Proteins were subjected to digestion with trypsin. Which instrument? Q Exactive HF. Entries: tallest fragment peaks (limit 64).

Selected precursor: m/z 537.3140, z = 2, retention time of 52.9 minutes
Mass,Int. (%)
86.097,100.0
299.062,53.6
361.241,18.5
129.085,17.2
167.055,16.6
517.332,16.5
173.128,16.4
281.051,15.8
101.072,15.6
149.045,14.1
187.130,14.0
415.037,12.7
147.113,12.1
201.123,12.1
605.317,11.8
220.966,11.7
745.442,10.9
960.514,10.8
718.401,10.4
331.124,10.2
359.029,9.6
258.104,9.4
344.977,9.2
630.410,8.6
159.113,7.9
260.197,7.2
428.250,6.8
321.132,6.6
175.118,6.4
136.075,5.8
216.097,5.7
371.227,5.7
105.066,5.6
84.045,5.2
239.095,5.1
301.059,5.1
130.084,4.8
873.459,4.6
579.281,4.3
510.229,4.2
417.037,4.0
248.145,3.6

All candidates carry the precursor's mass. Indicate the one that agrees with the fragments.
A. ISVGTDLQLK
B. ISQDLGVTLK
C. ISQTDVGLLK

Answer: B (ISQDLGVTLK). Count of matched b and y ions: 3 for A, 7 for B and 4 for C.

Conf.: 0.99
Interpreted peaks:
- y1, 147.113
- y2, 260.197
- y3, 361.241
- y5, 517.332
- y6, 630.410
- y7, 745.442
- b2, 201.123
- y1-NH3, 130.084
- y8-H2O++, 428.250
- a2, 173.128
- SQD internal, 331.124
- LGVT internal, 371.227
- imm Q-NH3, 84.045
- imm L/I, 86.097
- imm Q, 101.072